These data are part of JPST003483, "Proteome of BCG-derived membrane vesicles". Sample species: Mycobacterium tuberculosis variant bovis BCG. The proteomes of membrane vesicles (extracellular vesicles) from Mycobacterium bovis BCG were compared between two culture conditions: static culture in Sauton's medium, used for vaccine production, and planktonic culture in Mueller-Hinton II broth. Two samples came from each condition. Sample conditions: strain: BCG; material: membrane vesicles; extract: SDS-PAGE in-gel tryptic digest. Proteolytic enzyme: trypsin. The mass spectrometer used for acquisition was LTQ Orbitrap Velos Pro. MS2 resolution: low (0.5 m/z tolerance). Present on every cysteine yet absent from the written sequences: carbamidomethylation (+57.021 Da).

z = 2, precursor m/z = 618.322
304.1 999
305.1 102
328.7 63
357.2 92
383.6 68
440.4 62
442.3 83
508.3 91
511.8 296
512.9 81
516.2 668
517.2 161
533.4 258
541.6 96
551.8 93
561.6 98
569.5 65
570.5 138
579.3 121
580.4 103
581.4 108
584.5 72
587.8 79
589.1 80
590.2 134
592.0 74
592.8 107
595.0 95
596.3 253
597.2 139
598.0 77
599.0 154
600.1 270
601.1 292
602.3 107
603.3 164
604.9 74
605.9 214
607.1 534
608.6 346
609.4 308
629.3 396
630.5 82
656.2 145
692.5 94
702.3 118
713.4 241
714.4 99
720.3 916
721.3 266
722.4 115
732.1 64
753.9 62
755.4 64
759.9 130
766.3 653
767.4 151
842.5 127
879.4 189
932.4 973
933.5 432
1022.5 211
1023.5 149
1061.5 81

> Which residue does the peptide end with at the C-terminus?
That is arginine (R).

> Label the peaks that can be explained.
  304.1 y2
  357.2 b4
  383.6 y6++
  440.4 y7++
  442.3 a5
  516.2 y4
  517.2 y4 M+1
  533.4 y9++
  579.3 a6
  607.1 b6
  629.3 y5
  630.5 y5 M+1
  702.3 b7-H2O
  720.3 b7
  721.3 b7 M+1
  766.3 y6
  767.4 y6 M+1
  879.4 y7
  932.4 b9
  933.5 b9 M+1
  1061.5 b10

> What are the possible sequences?
GLGEIHLPDER 0.99

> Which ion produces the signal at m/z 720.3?
The peak at m/z 720.3 comes from b7, that is, the first 7 residues (GLGEIHL), charge 1+.